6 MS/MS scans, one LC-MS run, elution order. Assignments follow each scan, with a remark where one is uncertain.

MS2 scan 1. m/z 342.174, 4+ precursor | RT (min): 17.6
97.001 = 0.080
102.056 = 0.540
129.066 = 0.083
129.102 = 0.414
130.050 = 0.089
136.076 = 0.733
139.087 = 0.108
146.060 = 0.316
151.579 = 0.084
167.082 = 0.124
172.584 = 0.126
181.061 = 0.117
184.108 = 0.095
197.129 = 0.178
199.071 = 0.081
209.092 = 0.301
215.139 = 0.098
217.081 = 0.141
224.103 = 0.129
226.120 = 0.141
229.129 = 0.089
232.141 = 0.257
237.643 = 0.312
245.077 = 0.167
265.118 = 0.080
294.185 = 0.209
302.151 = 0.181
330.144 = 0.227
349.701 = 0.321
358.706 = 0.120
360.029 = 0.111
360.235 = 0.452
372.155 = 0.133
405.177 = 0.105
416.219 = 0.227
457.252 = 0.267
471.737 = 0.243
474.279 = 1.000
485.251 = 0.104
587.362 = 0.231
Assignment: NKYEDEINK[Carbamidomethyl]R (confidence 0.40)
Fragment annotation: {"Imm-E": 102.056, "Imm-Y": 136.076, "int. ED-CO": 217.081, "b2-NH3+": 226.120, "y3-NH3++": 229.129, "y3++": 237.643, "int. ED": 245.077, "y4++": 294.185, "y5-H2O++": 349.701, "y5++": 358.706, "y2+": 360.235, "y6++": 416.219, "y3-NH3+": 457.252, "y7-H2O++": 471.737, "y3+": 474.279, "y4+": 587.362}

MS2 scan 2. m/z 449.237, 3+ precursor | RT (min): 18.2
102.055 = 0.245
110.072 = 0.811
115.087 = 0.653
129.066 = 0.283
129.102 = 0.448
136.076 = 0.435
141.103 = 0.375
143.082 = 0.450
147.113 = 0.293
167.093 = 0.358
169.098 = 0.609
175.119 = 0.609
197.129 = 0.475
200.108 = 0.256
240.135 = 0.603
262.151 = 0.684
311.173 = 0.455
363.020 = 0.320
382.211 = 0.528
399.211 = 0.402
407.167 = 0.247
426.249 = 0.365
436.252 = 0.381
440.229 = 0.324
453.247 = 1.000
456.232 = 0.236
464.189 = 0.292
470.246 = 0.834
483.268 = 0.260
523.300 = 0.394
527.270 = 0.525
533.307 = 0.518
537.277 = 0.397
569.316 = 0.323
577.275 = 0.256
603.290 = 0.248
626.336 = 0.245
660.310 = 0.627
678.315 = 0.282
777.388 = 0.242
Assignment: AAPAAAAAM[Oxidation]APPGPR[Label:13C(6)15N(4)] (confidence 0.99)
Mods: oxidation on M9 and a heavy SILAC label on R15 | Taxon: Mus musculus
Fragment annotation: {"a2+": 115.087, "b2+": 143.082, "b3+": 240.135, "b4+": 311.173, "b5+": 382.211, "y4+": 436.252, "b6+": 453.247, "y5+": 533.307}

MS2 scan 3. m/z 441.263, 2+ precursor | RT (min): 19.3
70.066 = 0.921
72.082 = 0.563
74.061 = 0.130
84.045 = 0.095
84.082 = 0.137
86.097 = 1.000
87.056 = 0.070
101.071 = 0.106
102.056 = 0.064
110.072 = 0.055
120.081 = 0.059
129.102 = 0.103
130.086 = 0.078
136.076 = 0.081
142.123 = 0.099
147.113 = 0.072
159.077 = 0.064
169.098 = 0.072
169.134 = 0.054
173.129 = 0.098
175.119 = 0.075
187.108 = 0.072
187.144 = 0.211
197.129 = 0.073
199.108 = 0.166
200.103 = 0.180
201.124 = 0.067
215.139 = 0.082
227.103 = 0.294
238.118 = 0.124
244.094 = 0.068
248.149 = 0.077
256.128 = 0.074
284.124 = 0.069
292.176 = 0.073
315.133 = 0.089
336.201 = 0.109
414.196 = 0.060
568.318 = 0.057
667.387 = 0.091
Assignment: no peptide assigned

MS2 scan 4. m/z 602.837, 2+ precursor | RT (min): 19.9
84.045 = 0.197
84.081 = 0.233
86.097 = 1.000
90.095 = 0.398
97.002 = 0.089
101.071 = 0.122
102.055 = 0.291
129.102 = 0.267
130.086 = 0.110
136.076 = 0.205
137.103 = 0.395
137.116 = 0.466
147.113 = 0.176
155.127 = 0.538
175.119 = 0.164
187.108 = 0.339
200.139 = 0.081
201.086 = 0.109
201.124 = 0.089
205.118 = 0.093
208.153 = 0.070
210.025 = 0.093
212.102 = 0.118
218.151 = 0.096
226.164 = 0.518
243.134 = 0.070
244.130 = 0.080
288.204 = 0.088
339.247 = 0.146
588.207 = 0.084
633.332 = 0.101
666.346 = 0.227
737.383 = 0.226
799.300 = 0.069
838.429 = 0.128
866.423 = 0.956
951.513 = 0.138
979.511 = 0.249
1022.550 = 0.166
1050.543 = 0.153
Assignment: R[Label:13C(6)15N(4)]QELEAELAK[Label:13C(6)15N(2)] (confidence 0.99)
Mods: a heavy SILAC label on R1 and a heavy SILAC label on K10 | Taxon: Mus musculus
Fragment annotation: {"Imm-E-H2O": 84.045, "Imm-L/I": 86.097, "Imm-Q": 101.071, "Imm-E": 102.055, "y1-H2O+": 137.116, "y1+": 155.127, "int. EA": 201.086, "y2-H2O+": 208.153, "y2+": 226.164, "int. EL": 243.134, "y3+": 339.247, "b5+": 666.346, "b6+": 737.383, "a7+": 838.429, "b7+": 866.423, "a8+": 951.513, "b8+": 979.511, "a9+": 1022.550, "b9+": 1050.543}

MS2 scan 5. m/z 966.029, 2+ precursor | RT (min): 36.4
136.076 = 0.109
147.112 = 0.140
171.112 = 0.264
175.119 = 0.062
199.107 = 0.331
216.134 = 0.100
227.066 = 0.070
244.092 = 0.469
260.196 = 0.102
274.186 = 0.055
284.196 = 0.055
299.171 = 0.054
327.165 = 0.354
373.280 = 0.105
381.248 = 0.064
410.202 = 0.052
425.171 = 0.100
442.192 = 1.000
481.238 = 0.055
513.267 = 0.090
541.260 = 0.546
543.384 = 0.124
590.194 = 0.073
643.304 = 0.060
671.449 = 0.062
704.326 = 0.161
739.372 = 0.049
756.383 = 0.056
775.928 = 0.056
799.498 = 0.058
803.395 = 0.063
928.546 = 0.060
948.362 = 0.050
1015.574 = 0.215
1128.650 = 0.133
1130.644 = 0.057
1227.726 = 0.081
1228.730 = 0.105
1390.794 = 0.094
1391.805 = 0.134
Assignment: [Formyl]-GIQDVYVLSEQQGLLLK (confidence 0.90)
Mods: formylation on the N-terminus | Taxon: Mus musculus
Fragment annotation: {"Imm-Y": 136.076, "y1+": 147.112, "a2+": 171.112, "b2+": 199.107, "int. QD": 244.092, "y2+": 260.196, "int. GLL": 284.196, "a3+": 299.171, "b3+": 327.165, "y3+": 373.280, "b4+": 442.192, "a5+": 513.267, "b5+": 541.260, "y5+": 543.384, "y6+": 671.449, "b6+": 704.326, "y7+": 799.498, "b7+": 803.395, "y8+": 928.546, "y9+": 1015.574, "y10+": 1128.650, "y11+": 1227.726, "y11+ iso1": 1228.730, "y12+": 1390.794, "y12+ iso1": 1391.805}

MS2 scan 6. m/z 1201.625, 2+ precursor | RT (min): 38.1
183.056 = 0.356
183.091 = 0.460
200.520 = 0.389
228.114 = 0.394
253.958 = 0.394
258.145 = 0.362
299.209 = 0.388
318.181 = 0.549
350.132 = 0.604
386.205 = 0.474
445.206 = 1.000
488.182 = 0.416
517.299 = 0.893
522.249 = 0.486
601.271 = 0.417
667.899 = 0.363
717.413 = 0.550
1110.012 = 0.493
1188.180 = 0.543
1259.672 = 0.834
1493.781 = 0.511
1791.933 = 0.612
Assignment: EYGLFYLQQGDSGLLSILEQK selected as M+1 (confidence 0.90)
Mods: none | Taxon: Mus musculus
Fragment annotation: {"y2-NH3+": 258.145, "int. GLF": 318.181, "b3+": 350.132, "y3-H2O+": 386.205, "b4-H2O+": 445.206, "y4+": 517.299, "y6+": 717.413, "y12+": 1259.672, "y16+": 1791.933}

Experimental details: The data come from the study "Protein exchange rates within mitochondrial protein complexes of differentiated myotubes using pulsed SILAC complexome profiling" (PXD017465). Sample source (organism): Mus musculus. Sample details: strain: C2C12; material: differentiated myotubes, mitochondrial fraction; treatment: pulsed SILAC heavy arginine and lysine; time: 6 hours labelling. Digestion: trypsin. Instrument: Q Exactive; fragmentation: HCD.